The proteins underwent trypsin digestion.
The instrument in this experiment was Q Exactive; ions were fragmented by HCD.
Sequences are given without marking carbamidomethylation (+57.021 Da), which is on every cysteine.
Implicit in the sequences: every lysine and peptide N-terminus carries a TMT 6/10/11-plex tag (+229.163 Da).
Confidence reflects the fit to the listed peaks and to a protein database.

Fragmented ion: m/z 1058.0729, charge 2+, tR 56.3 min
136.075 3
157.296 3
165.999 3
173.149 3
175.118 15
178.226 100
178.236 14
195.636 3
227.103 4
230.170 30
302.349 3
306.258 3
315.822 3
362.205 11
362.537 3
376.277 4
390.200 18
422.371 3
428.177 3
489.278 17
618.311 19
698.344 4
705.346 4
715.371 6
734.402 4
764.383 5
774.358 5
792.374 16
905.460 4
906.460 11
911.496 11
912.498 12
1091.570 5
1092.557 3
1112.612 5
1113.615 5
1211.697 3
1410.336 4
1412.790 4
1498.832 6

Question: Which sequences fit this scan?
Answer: CLDSSLVSLPVPESNLR (0.99)

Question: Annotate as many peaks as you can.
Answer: y1 (175.118) | cleaved tag (230.170) | a1 (362.205) | b1 (390.200) | PESN internal (428.177) | y4 (489.278) | b3 (618.311) | y6-NH3 (698.344) | b4 (705.346) | y6 (715.371) | a5 (764.383) | b5-H2O (774.358) | b5 (792.374) | b6 (905.460) | y8 (911.496) | y8 13C (912.498) | b8 (1091.570)

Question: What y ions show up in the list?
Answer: y1, y4, y6 and y8.

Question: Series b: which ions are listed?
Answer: b1, b3, b4, b5, b6 and b8.

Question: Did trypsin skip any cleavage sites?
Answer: No.

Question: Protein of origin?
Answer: Telomere-associated protein RIF1 (Rif1, A0A8I6AHX2), residues 1640 to 1656; number of other genes with the same peptide: 1.